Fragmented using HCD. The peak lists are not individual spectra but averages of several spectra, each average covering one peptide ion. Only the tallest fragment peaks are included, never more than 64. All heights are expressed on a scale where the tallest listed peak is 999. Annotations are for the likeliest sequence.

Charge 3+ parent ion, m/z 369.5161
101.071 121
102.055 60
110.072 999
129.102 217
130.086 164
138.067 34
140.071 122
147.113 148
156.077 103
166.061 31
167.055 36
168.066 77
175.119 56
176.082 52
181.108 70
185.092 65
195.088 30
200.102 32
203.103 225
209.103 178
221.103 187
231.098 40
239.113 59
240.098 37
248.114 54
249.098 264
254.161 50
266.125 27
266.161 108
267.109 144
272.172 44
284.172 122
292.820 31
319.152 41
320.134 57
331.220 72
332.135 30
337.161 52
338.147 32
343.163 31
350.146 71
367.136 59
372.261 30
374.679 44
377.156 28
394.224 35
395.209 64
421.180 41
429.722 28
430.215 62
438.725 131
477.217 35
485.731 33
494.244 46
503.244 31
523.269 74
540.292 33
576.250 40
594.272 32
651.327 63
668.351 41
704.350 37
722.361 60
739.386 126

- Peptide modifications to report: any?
  The answer is no.

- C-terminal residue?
  Lysine, symbol K.

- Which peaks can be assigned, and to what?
  y(1) +K 147.113; y(2) +H 284.172; y(4) +QQ 540.292; y(5) +Q 668.351; y(6) +A 739.386; y(7)^2 +H 438.725; y(7)^3 292.820; y(8)^2 +E 503.244; b(2) +TE 231.098; y(1)-18 129.102; y(1)-17 130.086; y(2)-18 266.161; y(3)-18 394.224; y(3)-17 395.209; y(5)-17 651.327; y(6)-17 722.361; y(7)-17^2 430.215; y(8)-18^2 494.244; b(3)-18 350.146; b(4)-18 421.180; a(2) 203.103; int(HA-28) 181.108; int(AQ) 200.102; int(HA) 209.103; int(EH-28) 239.113; int(EH-18) 249.098; int(QH) 266.125; int(EH) 267.109; int(EHA-18) 320.134; int(HAQ) 337.161; int(EHA) 338.147; imm Q 101.071; imm E 102.055; imm H 110.072

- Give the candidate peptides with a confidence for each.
  TEHAQQQHK [high, 99%]